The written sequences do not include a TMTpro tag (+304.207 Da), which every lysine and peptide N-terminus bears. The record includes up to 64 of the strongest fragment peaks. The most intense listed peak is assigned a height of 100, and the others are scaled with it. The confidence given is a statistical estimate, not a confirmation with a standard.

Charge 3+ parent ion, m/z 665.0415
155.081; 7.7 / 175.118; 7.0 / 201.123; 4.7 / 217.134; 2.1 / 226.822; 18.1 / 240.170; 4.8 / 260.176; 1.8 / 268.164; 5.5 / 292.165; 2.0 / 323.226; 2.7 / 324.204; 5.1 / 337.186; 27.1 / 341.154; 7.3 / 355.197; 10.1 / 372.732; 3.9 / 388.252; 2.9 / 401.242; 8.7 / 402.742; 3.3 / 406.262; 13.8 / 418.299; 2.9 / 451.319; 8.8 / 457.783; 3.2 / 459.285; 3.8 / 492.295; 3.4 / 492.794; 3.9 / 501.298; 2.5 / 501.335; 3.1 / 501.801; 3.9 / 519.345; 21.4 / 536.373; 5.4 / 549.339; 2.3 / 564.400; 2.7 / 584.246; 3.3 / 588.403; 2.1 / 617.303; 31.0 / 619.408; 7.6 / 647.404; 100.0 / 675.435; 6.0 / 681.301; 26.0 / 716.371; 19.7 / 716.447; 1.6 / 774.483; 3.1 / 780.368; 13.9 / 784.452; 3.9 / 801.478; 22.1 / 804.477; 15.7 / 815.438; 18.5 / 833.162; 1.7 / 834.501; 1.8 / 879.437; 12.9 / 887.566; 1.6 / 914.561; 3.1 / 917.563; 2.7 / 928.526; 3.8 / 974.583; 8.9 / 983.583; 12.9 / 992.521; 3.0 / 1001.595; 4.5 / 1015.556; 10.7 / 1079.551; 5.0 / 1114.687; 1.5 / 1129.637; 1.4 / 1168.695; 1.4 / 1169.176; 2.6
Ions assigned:
155.08	internal PG
175.12	y1
201.12	internal LS
268.16	internal PGL
341.15	y5²⁺
355.20	internal PGLS
406.26	b1
501.34	b2-H2O
519.35	b2
584.25	y4
617.30	y5-CH4SO
619.41	a3
647.40	b3
681.30	y5
716.37	y6-CH4SO
780.37	y6
784.45	b5-NH3
801.48	b5
815.44	y7-CH4SO
879.44	y7
914.56	b6
928.53	y8-CH4SO
983.58	b7-H2O
992.52	y8
1001.60	b7
1015.56	y9-CH4SO
1079.55	y9
Leading candidate: TLQPGLSLVVPFM(+15.99)DR
Chance of being right: 99%
Formula: C84[13C]7H150N20[15N]2O25S; Precursor error: -0.6 ppm; Bond coverage: 11 of 14

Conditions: Protease used: trypsin. The experiment used Orbitrap Fusion Lumos as its mass spectrometer.